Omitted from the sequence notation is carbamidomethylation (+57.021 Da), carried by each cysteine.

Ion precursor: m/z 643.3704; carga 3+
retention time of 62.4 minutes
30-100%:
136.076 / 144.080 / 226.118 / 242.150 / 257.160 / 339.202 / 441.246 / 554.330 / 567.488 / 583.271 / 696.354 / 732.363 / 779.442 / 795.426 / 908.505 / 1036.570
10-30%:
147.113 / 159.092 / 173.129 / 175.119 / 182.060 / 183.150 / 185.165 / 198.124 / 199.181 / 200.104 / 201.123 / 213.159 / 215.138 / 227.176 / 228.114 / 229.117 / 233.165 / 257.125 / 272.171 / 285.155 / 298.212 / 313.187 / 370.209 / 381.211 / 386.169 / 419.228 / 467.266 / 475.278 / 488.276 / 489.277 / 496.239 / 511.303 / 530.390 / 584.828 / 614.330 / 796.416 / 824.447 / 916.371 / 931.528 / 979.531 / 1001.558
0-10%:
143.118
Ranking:
- IQQALPQIGALVLSDYAK (prob. 99%)
Share of listed intensity explained: 60%; Bonds covered: 13 of 17; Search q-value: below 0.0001; Precursor neutral mass: 1927.089 Da; Stretches of unproven order: I1-Q2, P6-Q7, G9-A10, Y16-A17
Assigned peaks: y1+ +K = 147.11, y3+ +YA = 381.21, y4+ +D = 496.24, y5+ +S = 583.27, y6+ +L = 696.35, y7+ +V = 795.43, y8+ +L = 908.51, y10+ +GA = 1036.57, b2+ +IQ = 242.15, b3+ +Q = 370.21, b4+ +A = 441.25, b5+ +L = 554.33, b7+ +PQ = 779.44, y2-NH3+ = 201.12, b9-H2O+ = 931.53, internal LV-CO = 185.17, internal PQ-CO = 198.12, internal QA = 200.10, internal LV = 213.16, internal PQ = 226.12, internal QQ = 257.13, internal QAL = 313.19, internal LPQ = 339.20, imm(Y) = 136.08

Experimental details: The digestion used trypsin. Peptides were fragmented with HCD and the spectra were recorded on Q Exactive HF.